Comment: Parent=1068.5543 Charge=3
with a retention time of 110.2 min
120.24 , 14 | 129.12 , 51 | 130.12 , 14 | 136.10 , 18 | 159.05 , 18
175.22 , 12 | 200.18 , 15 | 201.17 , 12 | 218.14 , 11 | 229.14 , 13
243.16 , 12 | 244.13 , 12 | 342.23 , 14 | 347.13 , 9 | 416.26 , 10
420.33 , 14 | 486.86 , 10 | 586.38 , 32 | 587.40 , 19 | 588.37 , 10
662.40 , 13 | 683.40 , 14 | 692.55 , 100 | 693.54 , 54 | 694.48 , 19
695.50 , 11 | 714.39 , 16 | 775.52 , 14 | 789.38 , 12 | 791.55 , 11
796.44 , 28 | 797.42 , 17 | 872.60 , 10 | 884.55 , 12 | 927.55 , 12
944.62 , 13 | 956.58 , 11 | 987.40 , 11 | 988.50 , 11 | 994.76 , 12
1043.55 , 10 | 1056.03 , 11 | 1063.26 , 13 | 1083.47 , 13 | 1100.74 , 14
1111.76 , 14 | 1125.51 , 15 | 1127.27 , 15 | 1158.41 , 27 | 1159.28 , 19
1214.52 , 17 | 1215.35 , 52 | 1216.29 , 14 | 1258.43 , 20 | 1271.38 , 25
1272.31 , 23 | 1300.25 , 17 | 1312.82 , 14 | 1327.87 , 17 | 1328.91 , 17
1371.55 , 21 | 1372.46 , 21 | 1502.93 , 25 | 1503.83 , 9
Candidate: AKDFSLILDDVAITELSFSREYTAAVEAK isolated at M+1 (prob. 75%)
Observed mass: 3202.641 Da (M+1 peak)
Explained peaks: 120.24: imm F, 129.12: y_1-H2O, 136.10: imm Y, 200.18: b_2, 218.14: y_2, 347.13: y_3, 662.40: b_6, 692.55: b_13-H2O^2, 775.52: b_7, 1100.74: y_20^2 or b_10-H2O, 1111.76: b_20^2, 1158.41: y_21^2, 1214.52: y_22^2, 1271.38: y_23^2, 1327.87: y_24^2, 1371.55: y_25^2 or y_12, 1502.93: b_14, 1503.83: b_14 isotope

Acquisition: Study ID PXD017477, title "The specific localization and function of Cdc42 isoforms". In terms of species, the sample is from Homo sapiens. GFP-Trap pull-down from transfected HEK cell lysates, on-bead trypsin/LysC digestion, C18 StageTip desalting; nanoLC C18 50 cm, 100 min gradient, Orbitrap Fusion with HCD and ion-trap MS/MS; Sequest HT/Proteome Discoverer search results (.msf). Sample details: strain: HEK; material: cell lysate; extract: GFP-Trap immunoprecipitation, on-bead trypsin/LysC digest; time: 2 days after transfection. The digesting enzyme was trypsin. Spectra from Orbitrap Fusion, fragmentation method HCD. Low-resolution MS/MS; allow 0.5 m/z on fragment masses.